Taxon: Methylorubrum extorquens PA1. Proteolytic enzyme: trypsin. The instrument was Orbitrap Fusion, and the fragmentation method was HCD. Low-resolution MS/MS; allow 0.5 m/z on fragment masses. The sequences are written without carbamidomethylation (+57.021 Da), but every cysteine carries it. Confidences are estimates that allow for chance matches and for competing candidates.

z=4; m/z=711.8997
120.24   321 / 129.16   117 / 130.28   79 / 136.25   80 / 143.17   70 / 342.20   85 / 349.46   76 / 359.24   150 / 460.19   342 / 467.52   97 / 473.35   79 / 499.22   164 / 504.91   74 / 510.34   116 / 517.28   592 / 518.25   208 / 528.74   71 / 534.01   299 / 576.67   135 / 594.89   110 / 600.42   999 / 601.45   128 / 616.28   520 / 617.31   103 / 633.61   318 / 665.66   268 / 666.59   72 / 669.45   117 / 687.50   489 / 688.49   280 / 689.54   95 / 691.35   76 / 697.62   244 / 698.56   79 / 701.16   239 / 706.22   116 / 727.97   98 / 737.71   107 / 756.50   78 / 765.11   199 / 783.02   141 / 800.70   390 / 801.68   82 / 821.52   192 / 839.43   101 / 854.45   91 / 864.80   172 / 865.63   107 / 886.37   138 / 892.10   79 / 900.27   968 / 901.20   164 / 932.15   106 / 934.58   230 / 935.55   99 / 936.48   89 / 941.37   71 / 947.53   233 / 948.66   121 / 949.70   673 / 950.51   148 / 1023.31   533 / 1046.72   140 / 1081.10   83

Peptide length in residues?
27 residues in total.

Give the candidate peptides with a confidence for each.
RLTFSTDLKPAVAQAQAVFIAVGTPSR (confidence 0.99)

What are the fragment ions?
120.24 -> imm F | 129.16 -> a_1 | 342.20 -> y_3-NH3 | 359.24 -> y_3 | 460.19 -> y_4 | 499.22 -> y_5-H2O | 517.28 -> y_5 | 600.42 -> b_17+++ | 616.28 -> y_6 | 617.31 -> y_6 isotope | 633.61 -> b_18+++ | 665.66 -> b_12++ | 669.45 -> y_7-H2O or y_20-H2O+++ | 687.50 -> y_7 | 688.49 -> y_7 isotope | 701.16 -> b_13++ | 706.22 -> b_6 | 765.11 -> b_14++ | 800.70 -> b_15++ or y_8 | 821.52 -> b_7 | 864.80 -> b_16++ | 892.10 -> y_18++ | 900.27 -> b_17++ | 934.58 -> b_8 | 935.55 -> b_8 isotope | 947.53 -> y_9 | 948.66 -> y_9 isotope | 949.70 -> b_18++ | 1023.31 -> b_19++ | 1046.72 -> y_10